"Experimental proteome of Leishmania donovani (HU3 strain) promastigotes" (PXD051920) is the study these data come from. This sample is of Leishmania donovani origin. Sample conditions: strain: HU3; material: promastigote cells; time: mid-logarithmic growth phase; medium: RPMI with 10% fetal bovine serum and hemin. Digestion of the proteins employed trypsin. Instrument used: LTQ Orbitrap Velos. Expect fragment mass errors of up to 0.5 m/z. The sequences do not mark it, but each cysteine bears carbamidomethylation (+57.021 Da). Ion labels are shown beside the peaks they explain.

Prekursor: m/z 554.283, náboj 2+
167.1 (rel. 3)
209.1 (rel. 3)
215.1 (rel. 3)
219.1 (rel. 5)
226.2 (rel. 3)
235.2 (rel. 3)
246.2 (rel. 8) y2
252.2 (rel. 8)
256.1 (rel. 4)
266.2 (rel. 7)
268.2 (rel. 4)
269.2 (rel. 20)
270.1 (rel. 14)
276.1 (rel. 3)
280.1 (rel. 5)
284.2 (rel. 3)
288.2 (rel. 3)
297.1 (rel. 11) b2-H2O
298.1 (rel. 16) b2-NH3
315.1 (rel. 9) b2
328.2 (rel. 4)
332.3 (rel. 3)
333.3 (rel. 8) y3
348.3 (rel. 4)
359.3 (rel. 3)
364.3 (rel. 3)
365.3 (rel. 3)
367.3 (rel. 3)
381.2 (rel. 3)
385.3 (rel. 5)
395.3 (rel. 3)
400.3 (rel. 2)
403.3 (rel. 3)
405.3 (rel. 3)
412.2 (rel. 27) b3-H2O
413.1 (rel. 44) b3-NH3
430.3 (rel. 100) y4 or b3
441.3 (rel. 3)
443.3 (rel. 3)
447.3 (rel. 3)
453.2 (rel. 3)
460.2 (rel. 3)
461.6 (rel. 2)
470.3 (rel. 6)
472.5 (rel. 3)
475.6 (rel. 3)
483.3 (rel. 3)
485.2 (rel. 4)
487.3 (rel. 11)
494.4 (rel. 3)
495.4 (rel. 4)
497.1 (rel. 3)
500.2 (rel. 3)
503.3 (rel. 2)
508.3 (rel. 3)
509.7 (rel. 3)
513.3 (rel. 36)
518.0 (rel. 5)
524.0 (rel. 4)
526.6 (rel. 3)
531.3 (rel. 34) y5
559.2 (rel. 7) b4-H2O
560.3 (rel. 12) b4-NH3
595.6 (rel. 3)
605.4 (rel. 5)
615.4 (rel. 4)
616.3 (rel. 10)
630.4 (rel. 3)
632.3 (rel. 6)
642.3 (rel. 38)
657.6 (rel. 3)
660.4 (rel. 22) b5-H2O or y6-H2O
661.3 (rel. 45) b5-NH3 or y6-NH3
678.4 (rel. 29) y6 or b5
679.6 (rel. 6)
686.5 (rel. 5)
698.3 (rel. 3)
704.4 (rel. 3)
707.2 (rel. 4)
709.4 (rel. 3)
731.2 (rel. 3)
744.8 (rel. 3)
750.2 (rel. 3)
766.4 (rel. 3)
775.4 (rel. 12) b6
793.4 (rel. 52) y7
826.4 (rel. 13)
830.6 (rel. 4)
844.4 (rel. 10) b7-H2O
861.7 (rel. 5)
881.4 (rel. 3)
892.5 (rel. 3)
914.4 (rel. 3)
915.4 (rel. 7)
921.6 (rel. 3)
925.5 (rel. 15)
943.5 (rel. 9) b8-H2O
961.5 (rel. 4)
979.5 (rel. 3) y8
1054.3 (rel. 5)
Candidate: QWDFTPSVK
Est. probability: 0.99
Chemical formula: C52H74N12O15 | Calculated monoisotopic mass: 1106.5397 Da | Matched intensity: 52% | Neutral mass: 1106.551 Da